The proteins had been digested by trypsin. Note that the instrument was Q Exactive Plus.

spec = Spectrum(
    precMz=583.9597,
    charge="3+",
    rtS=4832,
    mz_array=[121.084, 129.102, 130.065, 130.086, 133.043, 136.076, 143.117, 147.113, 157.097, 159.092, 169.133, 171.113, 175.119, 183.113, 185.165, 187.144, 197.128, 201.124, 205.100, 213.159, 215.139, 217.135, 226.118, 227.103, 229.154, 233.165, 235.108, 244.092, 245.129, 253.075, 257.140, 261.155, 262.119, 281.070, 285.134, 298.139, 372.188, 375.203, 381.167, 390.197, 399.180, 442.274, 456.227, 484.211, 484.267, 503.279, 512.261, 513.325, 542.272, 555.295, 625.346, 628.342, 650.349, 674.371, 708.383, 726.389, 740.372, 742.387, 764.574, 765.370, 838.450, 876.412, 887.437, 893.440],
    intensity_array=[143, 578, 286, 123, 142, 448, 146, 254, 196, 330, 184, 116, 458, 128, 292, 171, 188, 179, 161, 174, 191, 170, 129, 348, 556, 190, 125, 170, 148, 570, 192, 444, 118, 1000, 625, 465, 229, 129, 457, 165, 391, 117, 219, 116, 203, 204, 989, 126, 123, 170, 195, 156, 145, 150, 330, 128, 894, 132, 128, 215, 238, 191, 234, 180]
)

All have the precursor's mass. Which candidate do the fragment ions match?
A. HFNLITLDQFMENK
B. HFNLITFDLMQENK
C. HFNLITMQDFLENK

C, which is HFNLITMQDFLENK. The b and y ion matches total 8 for A, 8 for B and 12 for C.

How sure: firm
Explained peaks: y(1)-H2O 129.102; y(1)-NH3 130.086; y(1) 147.113; a(2) 257.140; y(2) 261.155; b(2) 285.134; y(3)-H2O 372.188; internal FNL 375.203; b(3)-H2O 381.167; y(3) 390.197; b(3) 399.180; a(4) 484.267; y(4) 503.279; b(4) 512.261; b(5) 625.346; y(5) 650.349; b(6)-H2O 708.383; b(6) 726.389; y(6) 765.370; y(7)-NH3 876.412; y(7) 893.440